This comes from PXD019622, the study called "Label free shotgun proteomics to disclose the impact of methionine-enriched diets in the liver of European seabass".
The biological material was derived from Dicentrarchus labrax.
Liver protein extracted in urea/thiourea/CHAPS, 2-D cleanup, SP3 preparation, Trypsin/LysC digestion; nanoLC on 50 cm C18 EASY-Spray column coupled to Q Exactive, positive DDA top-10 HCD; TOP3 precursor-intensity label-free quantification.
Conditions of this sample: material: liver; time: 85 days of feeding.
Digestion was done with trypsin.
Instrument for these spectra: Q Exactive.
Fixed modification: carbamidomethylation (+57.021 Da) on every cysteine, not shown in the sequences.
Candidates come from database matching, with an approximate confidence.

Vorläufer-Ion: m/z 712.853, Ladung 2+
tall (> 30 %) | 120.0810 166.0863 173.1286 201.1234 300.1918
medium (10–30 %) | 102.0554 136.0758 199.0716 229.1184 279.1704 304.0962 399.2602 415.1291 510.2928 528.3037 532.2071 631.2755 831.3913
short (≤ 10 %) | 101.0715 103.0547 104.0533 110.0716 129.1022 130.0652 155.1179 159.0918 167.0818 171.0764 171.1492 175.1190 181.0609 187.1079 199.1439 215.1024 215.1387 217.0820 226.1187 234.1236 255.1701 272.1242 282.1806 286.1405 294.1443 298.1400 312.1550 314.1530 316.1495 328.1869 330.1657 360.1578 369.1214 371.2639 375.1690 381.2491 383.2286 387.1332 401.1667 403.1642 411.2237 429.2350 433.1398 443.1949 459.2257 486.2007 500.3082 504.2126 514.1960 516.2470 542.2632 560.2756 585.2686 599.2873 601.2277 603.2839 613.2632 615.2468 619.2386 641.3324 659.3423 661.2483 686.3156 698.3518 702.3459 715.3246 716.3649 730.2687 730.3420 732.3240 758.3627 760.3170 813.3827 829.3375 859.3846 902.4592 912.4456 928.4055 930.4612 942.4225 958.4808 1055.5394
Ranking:
* TVVVEMGDVESLF: 99%
Mods: none
Molecular formula: C63H101N13O22S
Theoretical neutral mass: 1423.6905 Da
Backbone bonds with an ion: 10 of 12
Protein match: Aldehyde dehydrogenase 9 family, member A1a, tandem duplicate 2 (LOC127350611, A0A8P4JYZ5)
Position in protein: 534-546
Protein's organism: Dicentrarchus labrax
Measured neutral mass: 1423.691 Da
Stretches of unproven order: T1-V2, E10-S11
Ions assigned: 102.0554 immonium E | 104.0533 immonium M | 120.0810 immonium F | 166.0863 y1 | 171.1492 internal VV-CO | 173.1286 a2 | 187.1079 internal DV-CO | 199.0716 internal ES-H2O | 199.1439 internal VV | 201.1234 b2 | 215.1024 internal DV | 217.0820 internal ES | 229.1184 internal VE | 272.1242 internal GDV | 279.1704 y2 | 282.1806 b3-H2O | 298.1400 internal VES-H2O | 300.1918 b3 | 304.0962 internal MGD | 312.1550 internal ESL-H2O | 316.1495 internal VES | 328.1869 internal VVE | 330.1657 internal ESL | 360.1578 internal VEM | 371.2639 a4 | 381.2491 b4-H2O | 399.2602 b4 | 401.1667 internal GDVE | 403.1642 internal MGDV | 429.2350 internal VESL | 433.1398 internal EMGD | 459.2257 internal VVEM | 500.3082 a5 | 510.2928 b5-H2O | 528.3037 b5 | 641.3324 b6-H2O | 659.3423 b6 | 698.3518 b7-H2O | 716.3649 b7 | 813.3827 b8-H2O | 831.3913 b8 | 902.4592 a9 | 912.4456 b9-H2O | 930.4612 b9